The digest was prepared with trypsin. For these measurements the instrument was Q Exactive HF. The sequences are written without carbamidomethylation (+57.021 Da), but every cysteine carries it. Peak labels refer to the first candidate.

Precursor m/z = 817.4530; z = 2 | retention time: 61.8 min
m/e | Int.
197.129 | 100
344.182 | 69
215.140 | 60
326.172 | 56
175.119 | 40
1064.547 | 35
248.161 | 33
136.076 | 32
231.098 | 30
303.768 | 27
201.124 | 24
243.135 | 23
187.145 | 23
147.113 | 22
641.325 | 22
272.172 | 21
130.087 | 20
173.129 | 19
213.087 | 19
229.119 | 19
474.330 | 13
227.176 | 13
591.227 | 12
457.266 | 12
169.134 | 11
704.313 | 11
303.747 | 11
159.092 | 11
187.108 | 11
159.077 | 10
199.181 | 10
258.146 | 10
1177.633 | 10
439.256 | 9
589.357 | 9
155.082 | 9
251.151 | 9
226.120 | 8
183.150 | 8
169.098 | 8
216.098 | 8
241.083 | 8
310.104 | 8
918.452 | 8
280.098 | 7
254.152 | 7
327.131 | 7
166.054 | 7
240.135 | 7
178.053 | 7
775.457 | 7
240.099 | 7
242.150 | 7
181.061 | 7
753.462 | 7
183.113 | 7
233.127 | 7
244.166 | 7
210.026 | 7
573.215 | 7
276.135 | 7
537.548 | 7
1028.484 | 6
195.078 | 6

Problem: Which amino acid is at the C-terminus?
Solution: Residue: lysine (K).

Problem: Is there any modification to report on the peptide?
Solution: None to report.

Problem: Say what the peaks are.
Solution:
- y1-17, 130.087
- y1, 147.113
- int(SV-18), 169.098
- int(LS-28), 173.129
- int(LS-18), 183.113
- int(SV), 187.108
- a2, 187.145
- b2-18, 197.129
- int(LL-28), 199.181
- int(LS), 201.124
- int(TE-18), 213.087
- b2, 215.140
- int(LL), 227.176
- int(DL), 229.119
- int(TE), 231.098
- int(EL), 243.135
- y2, 248.161
- b3-18, 326.172
- b3, 344.182
- b4-18, 439.256
- b4, 457.266
- y4, 474.330
- y5, 589.357
- y7, 775.457
- y10, 1064.547
- y11, 1177.633

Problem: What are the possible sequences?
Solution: ITELLSSDSVDLLTK [very strong, 99%]

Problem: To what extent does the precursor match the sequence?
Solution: Taking 817.4484 as the calculated m/z, the error equals +5.7 ppm.

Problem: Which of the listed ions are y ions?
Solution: y1, y2, y4, y5, y7, y10 and y11.

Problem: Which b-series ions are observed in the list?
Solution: b2, b3 and b4.

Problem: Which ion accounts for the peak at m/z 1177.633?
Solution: The ion y11 accounts for m/z 1177.633: the last 11 residues (LSSDSVDLLTK), charge 1+.